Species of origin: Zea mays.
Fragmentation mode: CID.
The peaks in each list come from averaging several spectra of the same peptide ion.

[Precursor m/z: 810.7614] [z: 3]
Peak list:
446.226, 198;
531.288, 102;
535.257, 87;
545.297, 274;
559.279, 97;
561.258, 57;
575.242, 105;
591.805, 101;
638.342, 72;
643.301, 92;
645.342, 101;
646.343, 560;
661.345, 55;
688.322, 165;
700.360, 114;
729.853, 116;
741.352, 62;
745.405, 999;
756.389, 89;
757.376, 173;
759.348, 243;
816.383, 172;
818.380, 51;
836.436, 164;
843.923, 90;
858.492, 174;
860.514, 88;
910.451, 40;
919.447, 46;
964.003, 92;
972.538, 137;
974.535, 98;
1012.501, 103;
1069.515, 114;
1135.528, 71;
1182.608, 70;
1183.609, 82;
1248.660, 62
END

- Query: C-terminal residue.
  The residue is arginine (R).

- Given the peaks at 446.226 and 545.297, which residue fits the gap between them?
  The distance between the peaks is 99.071, which fits the residue mass of valine (V), 99.068.

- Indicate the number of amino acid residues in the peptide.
  A total of 23 residues.

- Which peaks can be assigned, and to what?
  y4 (446.226); y5 (545.297); y6 (646.343); y7 (745.405); y8 (858.492); y9 (972.538); y11 (1248.660); y16^2 (836.436); b5 (559.279); b6 (688.322); b7 (759.348); b8 (816.383); b10 (1012.501); b11 (1069.515); b12 (1182.608); b7-H2O (741.352); a5 (531.288); b12+i (1183.609)

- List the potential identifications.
  LLC[Carbamidomethyl]TAEAGPVGLFENIVTVAEAR
Confidence: very high
Lower-ranked matches: none

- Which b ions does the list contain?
  b5, b6, b7, b8, b10, b11 and b12.